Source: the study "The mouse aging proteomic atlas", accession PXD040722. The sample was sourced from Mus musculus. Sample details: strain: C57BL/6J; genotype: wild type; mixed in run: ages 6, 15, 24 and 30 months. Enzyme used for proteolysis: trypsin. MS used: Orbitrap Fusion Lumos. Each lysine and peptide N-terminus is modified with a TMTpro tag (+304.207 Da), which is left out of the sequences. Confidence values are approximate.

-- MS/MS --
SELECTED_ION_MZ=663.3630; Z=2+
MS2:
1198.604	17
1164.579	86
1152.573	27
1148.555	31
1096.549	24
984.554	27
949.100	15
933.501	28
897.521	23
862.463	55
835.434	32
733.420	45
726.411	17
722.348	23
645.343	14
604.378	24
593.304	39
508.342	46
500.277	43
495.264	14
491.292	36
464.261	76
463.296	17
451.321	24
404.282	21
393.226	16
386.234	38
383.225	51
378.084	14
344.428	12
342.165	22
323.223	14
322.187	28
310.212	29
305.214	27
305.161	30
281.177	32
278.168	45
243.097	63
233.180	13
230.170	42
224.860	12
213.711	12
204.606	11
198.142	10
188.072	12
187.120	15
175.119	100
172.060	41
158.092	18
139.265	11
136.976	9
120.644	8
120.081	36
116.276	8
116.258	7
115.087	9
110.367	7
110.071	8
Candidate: WIEEAAFR
Confidence in the match: 99%
Modified residues: only the fixed ones
Formula: C56[13C]7H93N13[15N]2O16
Calculated monoisotopic mass: 1324.7100 Da
Share of listed intensity explained: 39%
Bond coverage: 7 of 7
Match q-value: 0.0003
Protein match: Dimethylglycine dehydrogenase, mitochondrial (Dmgdh, Q9DBT9)
Protein positions: 599-606
Organism: Mus musculus
Neutral mass: 1324.711 Da
Identified fragments:
y1+: 175.119
y4+: 464.261
b4+: 862.463
b3+: 733.420
y5+: 593.304
Imm-F: 120.081
b1+: 491.292
y7+: 835.434
y2-NH3+: 305.161
y2+: 322.187
b5+: 933.501
intact tag: 305.214
b2+: 604.378
y6+: 722.348
y1-NH3+: 158.092
a1+: 463.296
y3+: 393.226